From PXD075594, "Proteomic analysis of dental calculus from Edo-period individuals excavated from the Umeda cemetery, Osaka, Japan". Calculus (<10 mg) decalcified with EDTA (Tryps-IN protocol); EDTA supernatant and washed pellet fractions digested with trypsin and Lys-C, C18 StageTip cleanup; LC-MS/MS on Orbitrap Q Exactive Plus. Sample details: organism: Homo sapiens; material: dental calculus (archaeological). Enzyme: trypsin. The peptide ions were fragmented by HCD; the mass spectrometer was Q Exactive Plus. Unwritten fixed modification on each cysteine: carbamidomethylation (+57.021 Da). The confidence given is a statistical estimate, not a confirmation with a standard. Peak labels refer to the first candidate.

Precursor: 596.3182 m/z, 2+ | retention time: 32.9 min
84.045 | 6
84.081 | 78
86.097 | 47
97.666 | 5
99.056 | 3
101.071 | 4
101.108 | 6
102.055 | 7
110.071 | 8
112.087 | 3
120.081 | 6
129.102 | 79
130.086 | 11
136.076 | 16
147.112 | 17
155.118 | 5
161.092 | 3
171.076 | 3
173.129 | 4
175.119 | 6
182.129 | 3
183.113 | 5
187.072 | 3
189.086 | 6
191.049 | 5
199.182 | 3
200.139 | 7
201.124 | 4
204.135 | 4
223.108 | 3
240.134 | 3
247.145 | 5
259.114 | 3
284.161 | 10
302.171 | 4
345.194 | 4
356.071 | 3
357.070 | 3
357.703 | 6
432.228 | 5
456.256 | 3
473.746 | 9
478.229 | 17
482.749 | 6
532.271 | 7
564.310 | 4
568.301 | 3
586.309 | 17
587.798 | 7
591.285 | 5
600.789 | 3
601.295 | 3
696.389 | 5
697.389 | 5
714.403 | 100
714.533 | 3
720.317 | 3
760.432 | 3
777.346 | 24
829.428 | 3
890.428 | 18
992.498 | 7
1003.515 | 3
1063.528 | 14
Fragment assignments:
* 714.403 = y6
* 129.102 = y1-H2O
* 84.081 = immonium K-NH3
* 147.112 = y1
* 478.229 = b4
* 136.076 = immonium Y
* 1063.528 = y9
* 130.086 = y1-NH3
* 992.498 = y8
* 587.798 = p-NH3^2
* 532.271 = y9^2
* 200.139 = b2
* 101.108 = a1
* 357.703 = y6^2
* 183.113 = b2-NH3
* 204.135 = y2
* 345.194 = b3-H2O
* 829.428 = y7
* 112.087 = immonium R-NH3
* 182.129 = b2-H2O
* 568.301 = int PRAWG
Best hit: KAYDPRAWGK [99%]
PTMs: none; Monoisotopic mass: 1190.6196 Da; Mass error: +1.8 ppm; Explained intensity: 59%; Bond coverage: 6 of 9; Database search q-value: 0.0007; Precursor neutral mass: 1190.622 Da